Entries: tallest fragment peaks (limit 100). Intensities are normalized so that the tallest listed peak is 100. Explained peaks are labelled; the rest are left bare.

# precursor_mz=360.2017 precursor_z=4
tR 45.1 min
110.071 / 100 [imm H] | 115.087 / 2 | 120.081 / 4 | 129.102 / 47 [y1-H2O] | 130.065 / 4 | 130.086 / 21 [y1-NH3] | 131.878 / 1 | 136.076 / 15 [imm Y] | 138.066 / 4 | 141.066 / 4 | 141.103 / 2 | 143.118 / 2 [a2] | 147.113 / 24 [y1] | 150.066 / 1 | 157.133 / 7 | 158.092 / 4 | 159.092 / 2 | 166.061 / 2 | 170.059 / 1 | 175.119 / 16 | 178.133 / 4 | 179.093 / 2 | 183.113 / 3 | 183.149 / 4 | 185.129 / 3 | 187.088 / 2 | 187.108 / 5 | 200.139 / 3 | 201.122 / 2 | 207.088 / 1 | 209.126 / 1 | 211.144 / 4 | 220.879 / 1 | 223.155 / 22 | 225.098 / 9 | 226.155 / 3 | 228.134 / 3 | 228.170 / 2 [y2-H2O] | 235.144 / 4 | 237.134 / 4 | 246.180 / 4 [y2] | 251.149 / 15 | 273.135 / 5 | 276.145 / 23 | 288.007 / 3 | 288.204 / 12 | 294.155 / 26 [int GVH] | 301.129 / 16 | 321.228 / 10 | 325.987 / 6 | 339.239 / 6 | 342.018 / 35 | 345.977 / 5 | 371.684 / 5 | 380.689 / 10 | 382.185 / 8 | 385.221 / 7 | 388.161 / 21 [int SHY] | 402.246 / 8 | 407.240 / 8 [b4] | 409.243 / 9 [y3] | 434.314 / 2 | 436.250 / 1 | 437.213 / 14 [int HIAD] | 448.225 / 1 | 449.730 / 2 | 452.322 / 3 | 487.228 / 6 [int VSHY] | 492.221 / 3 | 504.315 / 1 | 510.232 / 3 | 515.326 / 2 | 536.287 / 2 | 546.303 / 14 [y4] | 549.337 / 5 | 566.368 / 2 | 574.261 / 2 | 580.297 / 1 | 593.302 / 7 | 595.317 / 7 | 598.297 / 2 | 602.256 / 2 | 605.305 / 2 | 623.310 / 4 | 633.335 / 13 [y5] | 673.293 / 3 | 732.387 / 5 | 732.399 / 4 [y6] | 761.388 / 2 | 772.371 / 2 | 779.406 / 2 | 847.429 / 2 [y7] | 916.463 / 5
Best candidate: LGVHIADVSHYVK (confidence 0.99)
Monoisotopic mass: 1436.7776 Da
Error: +0.1 ppm
Bonds covered: 8 of 12
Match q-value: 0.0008
From protein: Ribonuclease R (rnr, A0A0B6ANJ0)
Protein's organism: Priestia megaterium
Precursor neutral mass: 1436.778 Da
Further peaks fit a co-eluting peptide: KPLLNLNLR (3+), giving 175.119 -> y1, 226.155 -> b2, 288.204 -> y2, 339.239 -> b3, 402.246 -> y3, 452.322 -> b4, 515.326 -> y4, 566.368 -> b5

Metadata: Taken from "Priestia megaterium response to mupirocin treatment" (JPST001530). Species: Priestia megaterium NBRC 15308 = ATCC 14581. Sample conditions: strain: NBRC 15308 (ATCC 14581). Peptides were generated by digestion with trypsin. Tandem mass spectra were obtained on Q Exactive.